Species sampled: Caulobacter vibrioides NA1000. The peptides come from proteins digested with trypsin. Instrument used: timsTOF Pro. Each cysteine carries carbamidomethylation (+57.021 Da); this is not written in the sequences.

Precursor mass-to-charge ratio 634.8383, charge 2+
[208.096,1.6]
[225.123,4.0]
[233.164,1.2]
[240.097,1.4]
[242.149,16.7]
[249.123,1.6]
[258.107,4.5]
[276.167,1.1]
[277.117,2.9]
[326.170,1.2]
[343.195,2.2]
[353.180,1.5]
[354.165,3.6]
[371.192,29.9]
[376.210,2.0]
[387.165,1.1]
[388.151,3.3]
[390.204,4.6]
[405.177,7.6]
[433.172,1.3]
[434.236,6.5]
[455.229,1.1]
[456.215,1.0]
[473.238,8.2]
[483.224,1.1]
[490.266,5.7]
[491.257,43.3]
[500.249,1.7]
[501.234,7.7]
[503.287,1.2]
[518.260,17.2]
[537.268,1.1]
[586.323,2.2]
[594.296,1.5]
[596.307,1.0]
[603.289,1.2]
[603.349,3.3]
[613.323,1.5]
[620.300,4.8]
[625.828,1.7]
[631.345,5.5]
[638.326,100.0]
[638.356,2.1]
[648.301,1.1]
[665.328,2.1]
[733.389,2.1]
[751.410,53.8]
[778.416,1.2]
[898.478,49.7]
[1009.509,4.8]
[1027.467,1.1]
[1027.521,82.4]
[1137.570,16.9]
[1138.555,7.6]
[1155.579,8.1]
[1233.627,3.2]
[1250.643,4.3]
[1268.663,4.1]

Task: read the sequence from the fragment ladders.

Precursor m/z 634.8383, charge 2+, neutral mass 1267.662 Da.

The y-ion series, read from the C-terminus, with a start of 19.018 (water plus a proton):
y2 276.167: +257.149 = possibly E + K, or R + T (order not shown)
y4 434.236: +158.069 = possibly A + S, or G + T (order not shown)
y5 491.257: +57.021 = G
y6 638.326: +147.069 = F
y7 751.410: +113.084 = L/I
y8 898.478: +147.068 = F
y9 1027.521: +129.043 = E
y10 1155.579: +128.058 = Q
Final y -> MH+: 113.09 = L/I

Stepping through the b ions from the N-terminus, beginning from a proton (1.007):
b2 242.149: +241.142 = possibly L/I + Q (order not shown)
b3 371.192: +129.043 = E
b4 518.260: +147.068 = F
b5 631.345: +113.085 = L/I
b6 778.416: +147.071 = F

Sequence with mass gaps: LQEFLFG[gap 158.069][gap 257.149]. I and L are not distinguished.

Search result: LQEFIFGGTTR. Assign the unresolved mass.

158.069 = GT (calculated 158.069)
257.149 = TR (calculated 257.149)
Total: 1267.656 Da calculated, 1267.662 Da from the precursor.

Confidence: 99%
Assignments:
y2 276.167
y4 434.236
y5 491.257
y6 638.326
y7 751.410
y7++ 376.210
y8 898.478
y9 1027.521
y10 1155.579
b2 242.149
b3 371.192
b4 518.260
b5 631.345
b6 778.416
y9-H2O 1009.509
y10-H2O 1137.570
y10-NH3 1138.555
b2-NH3 225.123
b3-H2O 353.180
b3-NH3 354.165
b4-H2O 500.249
b4-NH3 501.234
a3 343.195
a4 490.266
a5 603.349
precursor-H2O++ 625.828
precursor 1268.663
int QE-H2O 240.097
int EF-CO 249.123
int QE 258.107
int EF 277.117
int QEF-H2O 387.165
int EFI 390.204
int QEF 405.177
int EFIF 537.268